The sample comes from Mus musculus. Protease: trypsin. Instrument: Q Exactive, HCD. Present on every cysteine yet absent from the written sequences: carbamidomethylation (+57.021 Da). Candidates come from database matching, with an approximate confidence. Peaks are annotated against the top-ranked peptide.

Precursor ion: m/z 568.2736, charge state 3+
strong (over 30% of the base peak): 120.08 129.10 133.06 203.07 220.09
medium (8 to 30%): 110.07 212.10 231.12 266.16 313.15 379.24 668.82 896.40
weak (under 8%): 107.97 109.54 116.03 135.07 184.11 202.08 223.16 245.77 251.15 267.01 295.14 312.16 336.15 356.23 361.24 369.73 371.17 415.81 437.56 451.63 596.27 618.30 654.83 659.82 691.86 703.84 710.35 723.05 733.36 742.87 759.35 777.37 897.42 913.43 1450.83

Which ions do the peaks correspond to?
y1 +N	133.06
y2 +S	220.09
b2 +KH	266.16
b3 +I	379.24
b5²⁺ +ED	312.16
b6 +S	710.35
b8 +GE	896.40
b11²⁺ +KPN	618.30
b12²⁺ +T	668.82
y1-NH3	116.03
y2-H2O	202.08
y2-NH3	203.07
b3-H2O	361.24
b12-H2O²⁺	659.82
b13-H2O²⁺	733.36
b14-NH3²⁺	777.37
internal PN-CO	184.11
internal PN	212.10
internal HI-CO	223.16
internal HI	251.15
internal PNT-H2O	295.14
internal PNT	313.15
imm. H	110.07
imm. F	120.08

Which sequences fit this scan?
KHIEDSGEKPNTFSN
Certainty: 99%

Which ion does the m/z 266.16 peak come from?
Identity of m/z 266.16: b2 - the first 2 residues (KH), charge 1+.

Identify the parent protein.
Secretogranin-1 (Chgb, P16014), residues 185 to 199.

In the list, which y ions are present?
y1 and y2.

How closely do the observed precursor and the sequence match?
Calculation gives m/z 568.2726, hence an error of +1.8 ppm.